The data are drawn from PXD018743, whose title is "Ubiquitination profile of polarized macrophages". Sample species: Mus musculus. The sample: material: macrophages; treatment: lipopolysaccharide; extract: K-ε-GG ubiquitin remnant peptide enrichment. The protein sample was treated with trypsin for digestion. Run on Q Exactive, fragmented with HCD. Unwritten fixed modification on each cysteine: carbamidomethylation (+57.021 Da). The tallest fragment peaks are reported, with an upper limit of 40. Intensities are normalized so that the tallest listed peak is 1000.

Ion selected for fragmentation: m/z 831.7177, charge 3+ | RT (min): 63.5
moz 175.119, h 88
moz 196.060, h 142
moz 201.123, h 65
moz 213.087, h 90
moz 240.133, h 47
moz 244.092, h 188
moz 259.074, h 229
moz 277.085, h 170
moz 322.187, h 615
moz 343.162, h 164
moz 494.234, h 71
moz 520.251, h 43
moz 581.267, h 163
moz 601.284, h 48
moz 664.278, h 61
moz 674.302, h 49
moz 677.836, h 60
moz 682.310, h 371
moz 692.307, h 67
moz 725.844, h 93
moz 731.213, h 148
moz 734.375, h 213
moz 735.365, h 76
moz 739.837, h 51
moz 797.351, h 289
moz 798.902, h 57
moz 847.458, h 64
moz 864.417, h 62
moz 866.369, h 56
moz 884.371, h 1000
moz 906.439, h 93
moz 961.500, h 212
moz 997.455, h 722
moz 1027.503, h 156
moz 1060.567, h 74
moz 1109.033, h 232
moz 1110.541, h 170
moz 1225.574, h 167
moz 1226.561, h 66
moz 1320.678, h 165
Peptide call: EM[Oxidation]YK[GG]TDLEKDIISDTSGDFR
Conf.: 0.95
Close rivals: none
PTMs: oxidation on M2 and a diglycine remnant of ubiquitin on K4
Chemical formula: C105H165N27O41S
Calculated monoisotopic mass: 2492.1377 Da
Matched intensity: 70%
Source protein: Annexin A2 (Anxa2, P07356)
Location: 149-168
Neutral mass: 2492.131 Da
Fragment matches:
ion	m/z
y1	175.119
y2	322.187
y4	494.234
y5	581.267
y6	682.310
y7	797.351
y8	884.371
y9	997.455
y10	1110.541
y11	1225.574
y17^2	1027.503
y18^2	1109.033
b2	277.085
b10^2	692.307
y8-18	866.369
b2-64	213.087
b2-18	259.074
b4-18	664.278
b11-18^2	739.837
int IS	201.123